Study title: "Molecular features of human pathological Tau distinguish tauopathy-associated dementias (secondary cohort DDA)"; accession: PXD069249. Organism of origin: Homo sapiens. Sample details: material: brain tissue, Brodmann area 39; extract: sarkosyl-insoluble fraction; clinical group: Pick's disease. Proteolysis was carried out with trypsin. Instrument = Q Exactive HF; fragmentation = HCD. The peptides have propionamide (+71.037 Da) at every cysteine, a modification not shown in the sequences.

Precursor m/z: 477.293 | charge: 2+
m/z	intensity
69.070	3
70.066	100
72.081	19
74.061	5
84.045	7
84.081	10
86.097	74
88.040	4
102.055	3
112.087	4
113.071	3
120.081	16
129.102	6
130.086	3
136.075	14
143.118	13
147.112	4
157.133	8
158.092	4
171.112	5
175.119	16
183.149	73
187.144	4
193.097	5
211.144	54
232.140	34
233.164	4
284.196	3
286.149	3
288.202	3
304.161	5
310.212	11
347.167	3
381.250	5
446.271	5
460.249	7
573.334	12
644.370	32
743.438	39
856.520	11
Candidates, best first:
- PLVALLDGR - high, 99%
Formula: C43H76N12O12
Share of listed intensity explained: 82%
Backbone bonds with an ion: 8 of 8
Residues whose order the peaks leave open: none
Identified fragments:
m/z 175.119: y1
m/z 232.140: y2
m/z 347.167: y3
m/z 460.249: y4
m/z 573.334: y5
m/z 644.370: y6
m/z 743.438: y7
m/z 856.520: y8
m/z 211.144: b2
m/z 310.212: b3
m/z 381.250: b4
m/z 158.092: y1-NH3
m/z 183.149: a2
m/z 143.118: internal VA-CO
m/z 171.112: internal VA
m/z 284.196: internal LVA
m/z 70.066: Imm-P
m/z 72.081: Imm-V
m/z 86.097: Imm-L/I
m/z 88.040: Imm-D
m/z 112.087: Imm-R-NH3